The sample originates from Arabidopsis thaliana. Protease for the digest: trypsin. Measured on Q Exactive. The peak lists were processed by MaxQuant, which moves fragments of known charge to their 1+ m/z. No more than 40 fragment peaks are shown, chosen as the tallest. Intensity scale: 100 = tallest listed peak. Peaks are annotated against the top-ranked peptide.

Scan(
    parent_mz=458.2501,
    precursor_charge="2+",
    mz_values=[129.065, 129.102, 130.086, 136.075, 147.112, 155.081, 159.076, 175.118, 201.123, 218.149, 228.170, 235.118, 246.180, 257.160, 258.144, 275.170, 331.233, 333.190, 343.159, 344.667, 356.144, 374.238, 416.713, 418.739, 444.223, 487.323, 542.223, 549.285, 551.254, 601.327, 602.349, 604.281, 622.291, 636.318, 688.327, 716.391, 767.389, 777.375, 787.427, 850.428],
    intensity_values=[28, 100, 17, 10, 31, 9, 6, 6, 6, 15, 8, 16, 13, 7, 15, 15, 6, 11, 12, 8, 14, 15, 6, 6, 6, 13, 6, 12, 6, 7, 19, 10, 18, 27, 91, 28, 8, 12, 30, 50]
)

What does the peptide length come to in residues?
The peptide has 9 residues.

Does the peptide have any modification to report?
None to report.

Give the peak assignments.
  129.065 b2
  129.102 y1-H2O
  130.086 y1-NH3
  147.112 y1
  257.160 y2-H2O
  258.144 y2-NH3
  275.170 y2
  343.159 NDL internal
  374.238 y3
  487.323 y4
  602.349 y5
  716.391 y6
  787.427 y7

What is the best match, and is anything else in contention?
  GAANDLVQK	firm